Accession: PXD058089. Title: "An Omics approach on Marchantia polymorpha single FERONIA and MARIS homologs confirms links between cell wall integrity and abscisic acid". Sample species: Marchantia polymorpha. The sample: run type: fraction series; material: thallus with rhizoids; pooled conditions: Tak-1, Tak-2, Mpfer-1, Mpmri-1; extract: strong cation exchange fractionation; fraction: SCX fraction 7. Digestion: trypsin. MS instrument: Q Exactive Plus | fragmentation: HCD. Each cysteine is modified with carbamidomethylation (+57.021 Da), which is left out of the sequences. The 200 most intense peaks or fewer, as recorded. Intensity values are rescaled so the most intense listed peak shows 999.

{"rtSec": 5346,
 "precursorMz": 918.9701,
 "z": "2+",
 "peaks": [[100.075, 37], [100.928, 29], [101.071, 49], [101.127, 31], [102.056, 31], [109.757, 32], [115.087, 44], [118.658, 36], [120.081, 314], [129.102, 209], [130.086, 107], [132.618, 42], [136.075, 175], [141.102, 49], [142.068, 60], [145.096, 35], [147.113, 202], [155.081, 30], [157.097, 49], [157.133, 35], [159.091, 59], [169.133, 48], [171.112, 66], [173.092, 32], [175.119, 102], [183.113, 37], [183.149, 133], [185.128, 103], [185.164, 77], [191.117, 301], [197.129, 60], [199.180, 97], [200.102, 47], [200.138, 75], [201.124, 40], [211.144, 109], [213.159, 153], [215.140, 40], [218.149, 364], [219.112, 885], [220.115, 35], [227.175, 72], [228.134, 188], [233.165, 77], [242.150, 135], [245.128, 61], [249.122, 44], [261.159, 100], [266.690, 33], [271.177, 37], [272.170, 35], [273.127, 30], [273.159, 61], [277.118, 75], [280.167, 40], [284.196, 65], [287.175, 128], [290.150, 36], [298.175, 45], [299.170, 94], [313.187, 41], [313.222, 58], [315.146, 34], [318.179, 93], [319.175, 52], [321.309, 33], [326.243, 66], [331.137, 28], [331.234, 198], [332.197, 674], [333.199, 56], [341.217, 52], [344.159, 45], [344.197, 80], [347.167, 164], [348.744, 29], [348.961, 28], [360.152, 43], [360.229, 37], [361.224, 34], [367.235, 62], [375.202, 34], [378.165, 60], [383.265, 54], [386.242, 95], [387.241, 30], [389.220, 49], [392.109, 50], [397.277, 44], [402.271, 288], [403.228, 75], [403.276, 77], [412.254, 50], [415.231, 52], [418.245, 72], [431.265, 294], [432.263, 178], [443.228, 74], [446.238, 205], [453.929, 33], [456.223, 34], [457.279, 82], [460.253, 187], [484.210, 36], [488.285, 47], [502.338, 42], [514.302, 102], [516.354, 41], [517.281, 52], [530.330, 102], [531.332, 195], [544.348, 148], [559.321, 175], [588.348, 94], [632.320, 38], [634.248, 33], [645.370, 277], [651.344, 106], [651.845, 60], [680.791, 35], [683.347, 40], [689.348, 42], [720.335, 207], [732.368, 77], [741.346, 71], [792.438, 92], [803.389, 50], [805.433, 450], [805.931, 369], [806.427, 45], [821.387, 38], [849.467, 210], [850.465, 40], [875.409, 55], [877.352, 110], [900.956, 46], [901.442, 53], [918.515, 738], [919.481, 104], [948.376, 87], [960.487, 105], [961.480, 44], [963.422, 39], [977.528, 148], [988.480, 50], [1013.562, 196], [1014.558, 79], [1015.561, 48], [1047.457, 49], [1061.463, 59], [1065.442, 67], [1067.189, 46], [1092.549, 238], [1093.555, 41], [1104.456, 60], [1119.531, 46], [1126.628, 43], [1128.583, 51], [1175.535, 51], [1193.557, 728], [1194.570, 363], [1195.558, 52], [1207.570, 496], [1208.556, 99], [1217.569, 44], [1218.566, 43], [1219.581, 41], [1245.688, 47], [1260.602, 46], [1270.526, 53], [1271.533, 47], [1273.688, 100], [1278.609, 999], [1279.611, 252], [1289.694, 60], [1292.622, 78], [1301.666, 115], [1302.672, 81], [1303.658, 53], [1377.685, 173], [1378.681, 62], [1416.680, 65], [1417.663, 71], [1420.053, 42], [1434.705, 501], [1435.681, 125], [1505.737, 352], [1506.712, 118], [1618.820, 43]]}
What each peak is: y12 1278.609, b2 219.112, b3 332.197, y14 1434.705, y11 1207.570, y2 218.149, y15 1505.737, immonium F 120.081, a2 191.117, y4 402.271, y6 645.370, y12 isotope 1279.611, y10 1092.549, y8 849.467, y1-H2O 129.102, y1 147.113, y3 331.234, a6 531.332, int. AGV 228.134, b5 460.253, a5 432.263, b6 559.321, y13 1377.685, y9 977.528, int. IAG 242.150, b14 1435.681, b15 1506.712, y1-NH3 130.086, y9-NH3 960.487, int. IA 185.128, int. FI 261.159, y5 588.348, int. AGVA 299.170, y7 792.438, int. FI-CO 233.165, y4 isotope 403.276, b4 403.228, y2-H2O 200.138, b14-H2O 1417.663, int. VA 171.112, y14-H2O 1416.680, y13 isotope 1378.681, immonium W 159.091, y3-H2O 313.222, b3 isotope 333.199, int. IAGV 341.217, b12-NH3 1175.535, b10 988.480, int. GV 157.097, immonium Q 101.071, int. FIAG 389.220, y12-H2O 1260.602, y16 1618.820, y13 2+ 689.348, y10 isotope 1093.555, y2-NH3 201.124, y8 isotope 850.465, int. IA-CO 157.133, b2 isotope 220.115, int. GWA 315.146
Likeliest peptide: AFIAGVADDQGFGWAIAK 0.99
Modifications: none | Formula: C86H125N21O24 | Theoretical neutral mass: 1835.9206 Da | Intensity explained: 50% | Bond coverage: 16 of 17 | Residues whose order the peaks leave open: A1-F2
Probable second peptide in the scan: IVLFAVPGAFTPTCSQK (2+), giving b2 213.159, b3 326.243, b5 544.348, y6 720.335, y7 821.387, y11 1193.557, y12 1292.622